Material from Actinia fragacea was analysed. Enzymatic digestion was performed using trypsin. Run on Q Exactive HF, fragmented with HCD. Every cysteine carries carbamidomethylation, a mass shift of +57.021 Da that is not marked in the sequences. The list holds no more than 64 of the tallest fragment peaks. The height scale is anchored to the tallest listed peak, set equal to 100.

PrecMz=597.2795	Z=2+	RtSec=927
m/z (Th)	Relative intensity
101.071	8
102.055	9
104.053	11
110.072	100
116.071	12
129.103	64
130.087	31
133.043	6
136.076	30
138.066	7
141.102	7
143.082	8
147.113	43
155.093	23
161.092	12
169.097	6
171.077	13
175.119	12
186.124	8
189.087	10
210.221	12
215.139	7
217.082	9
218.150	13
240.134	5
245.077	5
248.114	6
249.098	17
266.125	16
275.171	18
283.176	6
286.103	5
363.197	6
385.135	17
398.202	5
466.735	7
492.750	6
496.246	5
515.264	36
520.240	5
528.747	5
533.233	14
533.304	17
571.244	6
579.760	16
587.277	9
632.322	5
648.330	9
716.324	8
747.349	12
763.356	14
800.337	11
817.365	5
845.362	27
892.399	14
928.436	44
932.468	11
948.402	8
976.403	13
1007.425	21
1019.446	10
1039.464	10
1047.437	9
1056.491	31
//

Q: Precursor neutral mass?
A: By the relation M = (m/z − 1.00728) × 2, M is 1192.544 Da.

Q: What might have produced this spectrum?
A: SDRIDEEMAK
Confidence in the match: 99%
Also possible: n/a

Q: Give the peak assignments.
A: {"y1-H2O": 129.103, "y1": 147.113, "y1-NH3": 130.087, "b7": 845.362, "b8": 976.403, "y2": 218.150, "Imm-M": 104.053, "a9": 1019.446, "Imm-E": 102.055, "b9": 1047.437, "b5": 587.277, "b6": 716.324, "a8": 948.402, "y8^2": 496.246, "a7": 817.365}

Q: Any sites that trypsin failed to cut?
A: 1, C-terminal to R3.

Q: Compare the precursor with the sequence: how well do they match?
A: The mass error is +4.2 ppm, as the calculated m/z is 597.2770.